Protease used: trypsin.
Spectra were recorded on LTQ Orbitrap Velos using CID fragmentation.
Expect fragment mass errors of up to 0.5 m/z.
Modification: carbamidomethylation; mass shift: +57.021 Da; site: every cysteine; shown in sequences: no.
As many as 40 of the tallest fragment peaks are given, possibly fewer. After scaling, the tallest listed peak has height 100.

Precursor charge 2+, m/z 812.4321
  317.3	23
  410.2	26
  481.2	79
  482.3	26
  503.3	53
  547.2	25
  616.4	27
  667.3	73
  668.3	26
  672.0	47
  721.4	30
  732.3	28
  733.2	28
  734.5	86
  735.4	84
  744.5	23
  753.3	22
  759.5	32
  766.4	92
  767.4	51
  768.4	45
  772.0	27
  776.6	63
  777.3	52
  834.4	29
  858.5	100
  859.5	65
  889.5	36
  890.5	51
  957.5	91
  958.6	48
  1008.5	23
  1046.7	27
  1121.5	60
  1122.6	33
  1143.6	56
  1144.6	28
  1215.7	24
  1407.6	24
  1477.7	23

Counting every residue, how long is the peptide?
The peptide has 14 residues.

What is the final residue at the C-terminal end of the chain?
It is lysine (K).

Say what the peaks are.
- 317.3: y3
- 503.3: y4
- 616.4: y5
- 744.5: y6
- 858.5: y7
- 957.5: y8
- 1143.6: y9
- 672.0: y11^2+
- 721.4: y12^2+
- 410.2: b4
- 481.2: b5
- 667.3: b6
- 766.4: b7
- 1008.5: b9
- 1121.5: b10
- 1477.7: b13
- 482.3: b5 13C
- 668.3: b6 13C
- 767.4: b7 13C
- 859.5: y7 13C
- 958.6: y8 13C
- 1122.6: b10 13C
- 1144.6: y9 13C

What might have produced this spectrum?
[-17.0265]-QAVQAWVNQLWVAK
How sure: high, 99%